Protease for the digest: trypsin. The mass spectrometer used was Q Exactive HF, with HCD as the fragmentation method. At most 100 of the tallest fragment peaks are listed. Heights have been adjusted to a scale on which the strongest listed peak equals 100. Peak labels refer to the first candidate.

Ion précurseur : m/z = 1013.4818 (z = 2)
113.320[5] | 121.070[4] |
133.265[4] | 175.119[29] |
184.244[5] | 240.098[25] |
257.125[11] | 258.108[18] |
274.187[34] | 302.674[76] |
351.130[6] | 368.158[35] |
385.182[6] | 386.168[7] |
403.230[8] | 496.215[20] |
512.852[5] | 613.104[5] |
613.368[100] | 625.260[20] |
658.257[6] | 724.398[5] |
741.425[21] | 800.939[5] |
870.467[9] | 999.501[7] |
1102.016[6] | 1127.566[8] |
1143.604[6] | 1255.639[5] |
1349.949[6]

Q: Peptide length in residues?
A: It has 16 residues.

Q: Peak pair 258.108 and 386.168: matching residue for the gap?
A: A residue mass of 128.059, that of glutamine (Q), matches the observed gap of 128.060.

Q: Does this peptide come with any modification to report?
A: No, none to report.

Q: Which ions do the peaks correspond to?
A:
y5: 613.368
b3-H2O: 368.158
y2: 274.187
y1: 175.119
b2-H2O: 240.098
y6: 741.425
b5-H2O: 625.260
b4-H2O: 496.215
b2: 258.108
internal-QQ: 257.125
y7: 870.467
y3: 403.230
y9: 1127.566
y8: 999.501
b3: 386.168
internal-QQQ: 385.182
y10: 1255.639
y6-NH3: 724.398

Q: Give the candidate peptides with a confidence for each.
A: EQQQEQQQEEQPLEVR (confident)

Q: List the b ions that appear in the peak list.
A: b2 and b3.

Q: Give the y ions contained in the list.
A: y1, y2, y3, y5, y6, y7, y8, y9 and y10.

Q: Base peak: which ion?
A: m/z 613.368 is identified as y5, representing the last 5 residues (PLEVR), charge 1+.